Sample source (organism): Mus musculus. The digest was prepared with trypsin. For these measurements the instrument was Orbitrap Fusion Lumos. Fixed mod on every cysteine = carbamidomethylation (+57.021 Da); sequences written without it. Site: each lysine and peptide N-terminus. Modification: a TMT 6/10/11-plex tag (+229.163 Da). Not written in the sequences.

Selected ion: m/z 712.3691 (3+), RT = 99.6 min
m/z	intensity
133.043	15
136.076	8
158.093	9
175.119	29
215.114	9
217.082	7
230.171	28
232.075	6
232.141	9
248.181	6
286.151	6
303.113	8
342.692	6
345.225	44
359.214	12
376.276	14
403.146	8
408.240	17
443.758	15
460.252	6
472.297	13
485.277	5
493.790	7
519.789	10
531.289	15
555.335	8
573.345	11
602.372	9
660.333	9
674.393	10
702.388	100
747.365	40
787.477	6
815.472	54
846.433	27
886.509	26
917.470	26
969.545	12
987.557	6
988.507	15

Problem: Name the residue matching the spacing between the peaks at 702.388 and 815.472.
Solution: The difference is 113.084, which corresponds to leucine or isoleucine (L/I), residue mass 113.084.

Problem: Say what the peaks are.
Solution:
m/z 175.119: y1 +R
m/z 232.141: y2 +G
m/z 345.225: y3 +I
m/z 460.252: y4 +D
m/z 531.289: y5 +A
m/z 660.333: y6 +E
m/z 747.365: y7 +S
m/z 846.433: y8 +V
m/z 917.470: y9 +A
m/z 988.507: y10 +A
m/z 359.214: b1 +E
m/z 472.297: b2 +I
m/z 573.345: b3 +T
m/z 702.388: b4 +E
m/z 815.472: b5 +L
m/z 886.509: b6 +A
m/z 987.557: b7 +T
m/z 158.093: y1-NH3
m/z 215.114: y2-NH3
m/z 555.335: b3-H2O
m/z 969.545: b7-H2O
m/z 674.393: a4
m/z 787.477: a5
m/z 217.082: internal SE
m/z 232.075: internal CA
m/z 303.113: internal CAA
m/z 403.146: internal SEAD
m/z 133.043: imm C(cam)
m/z 230.171: tag ion

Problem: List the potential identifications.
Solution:
- EITELATCAAVSEADIGR (99%)

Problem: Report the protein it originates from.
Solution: Protein SON (Son, Q9QX47), residues 1603 to 1620.